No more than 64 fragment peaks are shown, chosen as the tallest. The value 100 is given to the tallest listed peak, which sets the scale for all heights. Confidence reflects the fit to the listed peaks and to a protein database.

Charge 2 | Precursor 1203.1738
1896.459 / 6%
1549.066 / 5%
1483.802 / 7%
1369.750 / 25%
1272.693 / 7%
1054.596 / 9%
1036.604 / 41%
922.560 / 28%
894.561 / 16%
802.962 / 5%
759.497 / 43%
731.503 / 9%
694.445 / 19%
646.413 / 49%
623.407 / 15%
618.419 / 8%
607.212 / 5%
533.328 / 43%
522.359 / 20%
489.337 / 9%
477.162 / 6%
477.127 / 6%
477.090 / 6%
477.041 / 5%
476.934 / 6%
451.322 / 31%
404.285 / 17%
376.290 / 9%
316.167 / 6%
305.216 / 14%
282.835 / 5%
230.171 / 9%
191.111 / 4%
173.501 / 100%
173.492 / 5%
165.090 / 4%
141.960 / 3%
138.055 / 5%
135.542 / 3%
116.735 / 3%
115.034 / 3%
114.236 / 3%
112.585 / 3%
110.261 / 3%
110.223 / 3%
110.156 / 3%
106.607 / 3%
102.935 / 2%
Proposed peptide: [TMTpro]-VELLYNPAFC[Carbamidomethyl]SLATAK[TMTpro] [confident, 99%]
PTMs: a TMTpro tag on the N-terminus, carbamidomethylation on C10 and a TMTpro tag on K16
Precursor mass error: +0.4 ppm
Stretches of unproven order: A8-F9, S11-L12
Identified fragments:
m/z 646.413: b3+
m/z 759.497: b4+
m/z 533.328: b2+
m/z 1036.604: b6+
m/z 451.322: y1+
m/z 922.560: b5+
m/z 1369.750: y10+
m/z 522.359: y2+
m/z 694.445: y4+
m/z 404.285: b1+
m/z 894.561: y6+
m/z 623.407: y3+
m/z 305.216: tag ion
m/z 376.290: a1+
m/z 731.503: a4+
m/z 1054.596: y7+
m/z 618.419: a3+
m/z 1272.693: y9+
m/z 1483.802: y11+
m/z 316.167: internal PAF

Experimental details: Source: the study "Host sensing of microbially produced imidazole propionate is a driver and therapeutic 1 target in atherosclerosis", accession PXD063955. Sample organism: Mus musculus. Protein digestion was performed with trypsin. Tandem mass spectra were obtained on Orbitrap Fusion by means of HCD fragmentation.